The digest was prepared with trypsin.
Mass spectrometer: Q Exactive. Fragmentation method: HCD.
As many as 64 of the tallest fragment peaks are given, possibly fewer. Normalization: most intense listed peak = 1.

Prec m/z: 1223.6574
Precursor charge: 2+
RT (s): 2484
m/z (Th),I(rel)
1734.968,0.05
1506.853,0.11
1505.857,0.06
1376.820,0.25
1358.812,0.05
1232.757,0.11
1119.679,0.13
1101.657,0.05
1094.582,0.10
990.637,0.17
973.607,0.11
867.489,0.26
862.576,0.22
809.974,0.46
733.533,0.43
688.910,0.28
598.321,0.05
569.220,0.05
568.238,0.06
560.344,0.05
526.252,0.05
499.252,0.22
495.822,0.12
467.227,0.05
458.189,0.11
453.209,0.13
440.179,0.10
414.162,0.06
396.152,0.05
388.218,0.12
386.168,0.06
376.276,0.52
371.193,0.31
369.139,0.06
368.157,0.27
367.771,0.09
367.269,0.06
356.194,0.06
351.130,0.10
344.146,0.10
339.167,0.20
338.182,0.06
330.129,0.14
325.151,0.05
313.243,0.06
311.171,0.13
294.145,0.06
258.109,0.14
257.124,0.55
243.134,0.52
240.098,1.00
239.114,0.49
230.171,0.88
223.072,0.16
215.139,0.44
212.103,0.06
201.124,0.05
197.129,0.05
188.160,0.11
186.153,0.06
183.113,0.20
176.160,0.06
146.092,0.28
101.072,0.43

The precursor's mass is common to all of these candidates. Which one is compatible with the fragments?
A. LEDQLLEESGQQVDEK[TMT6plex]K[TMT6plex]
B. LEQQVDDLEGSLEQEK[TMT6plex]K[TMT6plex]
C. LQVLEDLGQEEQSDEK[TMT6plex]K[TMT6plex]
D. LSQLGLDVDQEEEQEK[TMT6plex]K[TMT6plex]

Option B.

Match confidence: almost certain, 99%
Peaks accounted for:
ion	m/z
imm Q	101.072
a2	215.139
intact tag	230.171
b2	243.134
int VDD	330.129
int DDL	344.146
int QQV	356.194
int EQQ-H2O	368.157
b3	371.193
y1	376.276
int EQQ	386.168
int QVDD	458.189
b4	499.252
b5	598.321
y8 2+	688.910
y2	733.533
y10 2+	809.974
y3	862.576
y11 2+	867.489
y4-NH3	973.607
y4	990.637
y5	1119.679
y6	1232.757
y8-H2O	1358.812
y8	1376.820
y9	1505.857
y9 iso1	1506.853